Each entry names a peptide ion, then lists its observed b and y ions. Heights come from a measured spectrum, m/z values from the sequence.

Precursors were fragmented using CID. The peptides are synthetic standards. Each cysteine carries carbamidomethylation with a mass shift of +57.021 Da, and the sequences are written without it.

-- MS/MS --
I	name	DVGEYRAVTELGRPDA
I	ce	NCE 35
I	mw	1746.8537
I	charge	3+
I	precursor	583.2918
idx	mass/charge	RelativeIntensity	ion
1	215.103	60	b2
2	302.135	50	y3
3	314.674	20	y6 2+
4	379.196	20	y7 2+
5	396.188	20	b7 2+
6	401.167	30	b4
7	429.719	90	y8 2+
8	445.722	140	b8 2+
9	458.236	40	y4
10	496.246	90	b9 2+
11	514.772	20	y10 2+
12	515.257	560	y5
13	560.767	150	b10 2+
14	564.230	40	b5
15	592.823	20	y11 2+
16	617.309	320	b11 2+
17	628.341	110	y6
18	645.820	60	b12 2+
19	674.354	140	y12 2+
20	720.331	10	b6
21	723.870	140	b13 2+
22	738.876	30	y13 2+
23	757.384	60	y7
24	767.386	1000	y14 2+
25	791.368	30	b7
26	829.910	40	b15 2+
27	858.432	140	y8
28	890.437	70	b8
29	991.484	20	b9
30	1120.527	50	b10

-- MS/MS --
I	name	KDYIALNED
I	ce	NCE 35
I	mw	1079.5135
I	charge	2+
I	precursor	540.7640
idx	mass/charge	RelativeIntensity	ion
1	244.129	140	b2
2	263.087	60	y2
3	296.160	10	b5 2+
4	352.703	30	b6 2+
5	377.130	500	y3
6	407.193	90	b3
7	409.724	60	b7 2+
8	474.245	450	b8 2+
9	490.214	360	y4
10	520.277	750	b4
11	561.251	390	y5
12	591.314	400	b5
13	674.336	80	y6
14	704.398	1000	b6
15	818.441	200	b7
16	837.399	20	y7
17	947.483	190	b8
18	952.426	20	y8

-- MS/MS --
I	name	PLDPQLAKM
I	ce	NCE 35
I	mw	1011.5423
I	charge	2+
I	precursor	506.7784
idx	mass/charge	RelativeIntensity	ion
1	150.058	50	y1
2	211.144	200	b2
3	278.153	150	y2
4	295.670	10	y5 2+
5	326.171	780	b3
6	344.197	10	y6 2+
7	349.190	80	y3
8	401.710	40	y7 2+
9	423.224	40	b4
10	432.253	60	b8 2+
11	458.252	20	y8 2+
12	462.274	80	y4
13	551.282	60	b5
14	590.333	10	y5
15	664.366	170	b6
16	687.386	1000	y6
17	735.404	550	b7
18	802.413	720	y7
19	863.499	160	b8
20	915.497	110	y8

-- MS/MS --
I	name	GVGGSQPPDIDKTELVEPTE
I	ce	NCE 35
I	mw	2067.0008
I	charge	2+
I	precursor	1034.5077
idx	mass/charge	RelativeIntensity	ion
1	346.161	330	y3
2	475.203	180	y4
3	486.231	70	b6
4	574.272	20	y5
5	583.283	20	b7
6	680.336	20	b8
7	687.356	40	y6
8	691.333	10	b14 2+
9	743.370	10	y13 2+
10	747.875	20	b15 2+
11	791.896	160	y14 2+
12	795.363	50	b9
13	797.410	50	b16 2+
14	816.399	20	y7
15	855.925	30	y15 2+
16	861.931	140	b17 2+
17	899.441	10	y16 2+
18	908.447	70	b10
19	910.457	90	b18 2+
20	917.446	20	y8
21	927.952	40	y17 2+
22	956.463	60	y18 2+
23	960.981	190	b19 2+
24	1005.997	30	y19 2+
25	1023.474	20	b11
26	1045.541	50	y9
27	1151.569	30	b12
28	1160.568	120	y10
29	1252.617	30	b13
30	1273.652	50	y11
31	1381.659	100	b14
32	1485.732	50	y13
33	1494.743	170	b15
34	1582.785	560	y14
35	1593.812	860	b16
36	1722.854	1000	b17

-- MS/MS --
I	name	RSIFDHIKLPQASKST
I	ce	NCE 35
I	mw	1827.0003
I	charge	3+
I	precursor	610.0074
idx	mass/charge	RelativeIntensity	ion
1	207.098	38	y2
2	311.164	75	y6 2+
3	335.193	57	y3
4	357.224	38	b3
5	359.690	75	y7 2+
6	378.693	547	b6 2+
7	416.232	38	y8 2+
8	422.225	94	y4
9	435.235	245	b7 2+
10	480.280	132	y9 2+
11	493.262	170	y5
12	499.283	321	b8 2+
13	504.293	57	b4
14	536.822	208	y10 2+
15	555.825	755	b9 2+
16	604.351	132	b10 2+
17	619.320	642	b5
18	621.320	57	y6
19	668.380	132	b11 2+
20	703.899	491	b12 2+
21	718.373	887	y7
22	747.415	1000	b13 2+
23	756.379	453	b6
24	811.462	679	b14 2+
25	831.457	302	y8
26	836.457	75	y15 2+
27	854.978	132	b15 2+
28	869.463	359	b7
29	959.552	321	y9
30	997.558	57	b8
31	1072.636	38	y10
32	1110.642	57	b9

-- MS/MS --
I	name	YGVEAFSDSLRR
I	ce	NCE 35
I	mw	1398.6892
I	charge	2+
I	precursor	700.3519
idx	mass/charge	RelativeIntensity	ion
1	221.092	80	b2
2	320.160	70	b3
3	331.220	20	y2
4	367.201	10	y6 2+
5	440.735	50	y7 2+
6	444.304	20	y3
7	449.203	80	b4
8	476.254	620	y8 2+
9	520.240	90	b5
10	531.336	1000	y4
11	540.775	100	y9 2+
12	590.309	100	y10 2+
13	613.296	20	b11 2+
14	618.820	110	y11 2+
15	646.363	70	y5
16	667.309	140	b6
17	733.395	70	y6
18	754.341	20	b7
19	869.368	370	b8
20	880.464	60	y7
21	951.501	50	y8
22	1080.543	20	y9
23	1225.585	290	b11

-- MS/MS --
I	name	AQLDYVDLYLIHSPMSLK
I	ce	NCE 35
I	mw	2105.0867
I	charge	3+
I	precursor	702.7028
idx	mass/charge	RelativeIntensity	ion
1	200.103	10	b2
2	313.187	30	b3
3	591.277	20	b5
4	594.826	10	y10 2+
5	651.368	40	y11 2+
6	662.354	20	y6
7	690.346	20	b6
8	758.416	80	y13 2+
9	799.413	20	y7
10	839.947	120	y14 2+
11	897.461	350	y15 2+
12	912.497	10	y8
13	954.003	1000	y16 2+

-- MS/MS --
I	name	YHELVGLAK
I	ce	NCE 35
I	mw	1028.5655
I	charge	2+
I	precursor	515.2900
idx	mass/charge	RelativeIntensity	ion
1	218.150	30	y2
2	244.166	20	y5 2+
3	301.130	780	b2
4	331.234	10	y3
5	388.255	100	y4
6	406.719	10	b7 2+
7	430.172	220	b3
8	433.758	670	y8 2+
9	487.324	140	y5
10	543.256	40	b4
11	600.408	210	y6
12	642.325	50	b5
13	699.346	20	b6
14	729.451	1000	y7
15	812.430	60	b7
16	866.509	30	y8
17	883.467	130	b8

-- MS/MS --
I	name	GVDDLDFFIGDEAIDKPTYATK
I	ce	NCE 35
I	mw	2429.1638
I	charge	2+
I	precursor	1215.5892
idx	mass/charge	RelativeIntensity	ion
1	387.151	10	b4
2	482.261	80	y4
3	500.235	30	b5
4	583.309	50	y5
5	615.262	70	b6
6	676.341	40	y12 2+
7	680.361	460	y6
8	704.851	30	y13 2+
9	761.393	20	y14 2+
10	762.330	120	b7
11	808.456	650	y7
12	834.928	50	y15 2+
13	875.912	30	b16 2+
14	908.462	310	y16 2+
15	909.399	220	b8
16	923.483	340	y8
17	924.439	150	b17 2+
18	965.975	60	y17 2+
19	1022.483	560	b9
20	1036.567	200	y9
21	1056.494	20	b19 2+
22	1080.031	300	y19 2+
23	1092.013	30	b20 2+
24	1107.604	250	y10
25	1137.544	140	y20 2+
26	1142.536	30	b21 2+
27	1187.078	40	y21 2+
28	1194.531	220	b11
29	1236.647	400	y11
30	1323.574	70	b12
31	1351.674	170	y12
32	1394.611	100	b13
33	1408.695	1000	y13
34	1507.695	100	b14
35	1521.780	410	y14
36	1622.722	180	b15
37	1668.848	250	y15
38	1750.817	70	b16
39	1815.916	130	y16
40	1930.943	50	y17

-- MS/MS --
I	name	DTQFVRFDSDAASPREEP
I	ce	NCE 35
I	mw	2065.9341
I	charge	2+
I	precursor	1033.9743
idx	mass/charge	RelativeIntensity	ion
1	492.209	10	b4
2	627.310	30	y5
3	714.342	20	y6
4	747.378	20	b6
5	785.379	10	y7
6	847.400	20	b15 2+
7	856.416	350	y8
8	894.447	60	b7
9	911.921	70	b16 2+
10	925.937	40	y16 2+
11	971.443	20	y9
12	976.461	1000	y17 2+
13	1009.474	230	b8
14	1058.475	190	y10
15	1096.506	50	b9
16	1173.502	20	y11
17	1211.533	310	b10
18	1320.570	30	y12
19	1353.607	20	b12
20	1440.639	40	b13

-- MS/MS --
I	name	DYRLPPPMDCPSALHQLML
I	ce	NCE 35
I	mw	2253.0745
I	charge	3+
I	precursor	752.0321
idx	mass/charge	RelativeIntensity	ion
1	263.142	50	y2
2	371.698	10	b6 2+
3	420.224	10	b7 2+
4	435.199	10	b3
5	485.744	10	b8 2+
6	504.285	10	y4
7	505.279	70	y9 2+
8	543.258	30	b9 2+
9	548.283	60	b4
10	585.294	30	y10 2+
11	623.273	170	b10 2+
12	641.344	40	y5
13	642.807	30	y11 2+
14	645.336	30	b5
15	671.800	40	b11 2+
16	708.328	320	y12 2+
17	715.316	30	b12 2+
18	742.388	20	b6
19	805.380	40	y14 2+
20	807.376	70	b14 2+
21	825.465	20	y7
22	853.907	90	y15 2+
23	875.906	40	b15 2+
24	912.497	20	y8
25	939.935	130	b16 2+
26	970.482	30	b8
27	988.499	40	y17 2+
28	996.477	1000	b17 2+
29	1009.550	80	y9
30	1061.997	450	b18 2+
31	1085.508	30	b9
32	1245.539	30	b10